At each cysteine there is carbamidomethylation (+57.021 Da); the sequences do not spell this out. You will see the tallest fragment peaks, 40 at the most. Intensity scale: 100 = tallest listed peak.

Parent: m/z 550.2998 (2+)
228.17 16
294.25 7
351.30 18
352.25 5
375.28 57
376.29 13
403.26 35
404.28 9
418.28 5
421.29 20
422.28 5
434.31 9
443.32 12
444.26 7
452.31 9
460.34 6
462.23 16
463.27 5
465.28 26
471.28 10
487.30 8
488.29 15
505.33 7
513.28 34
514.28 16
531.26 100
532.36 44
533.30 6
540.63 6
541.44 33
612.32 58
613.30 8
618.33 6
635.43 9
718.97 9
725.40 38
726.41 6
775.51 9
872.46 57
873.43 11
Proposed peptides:
- LNFLFGNFK (secure)
Mods: none
Formula: C55H78N12O12
Precursor error: -1.1 ppm
Explained intensity: 49%
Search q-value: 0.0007
Observed mass: 1098.585 Da
Residues whose order the peaks leave open: L1-N2, G6-N7, F8-K9
Peak identities: 612.32 y5, 872.46 y7, 375.28 b3, 725.40 y6, 541.44 precursor-H2O++, 465.28 y4, 228.17 b2, 488.29 b4, 376.29 b3 13C, 873.43 y7 13C, 471.28 b4-NH3, 635.43 b5, 613.30 y5 13C, 294.25 y2, 726.41 y6 13C, 460.34 a4, 618.33 b5-NH3

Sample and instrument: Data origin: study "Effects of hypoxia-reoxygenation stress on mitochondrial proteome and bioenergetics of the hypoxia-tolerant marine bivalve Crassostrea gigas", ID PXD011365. Derived from Magallana gigas. Sample details: material: gill mitochondria; extract: phosphoprotein-enriched mitochondrial proteins. Peptides were produced with trypsin as the protease. MS2 fragmentation method: CID. Fragments were measured at unit resolution, so match them within 0.5 m/z.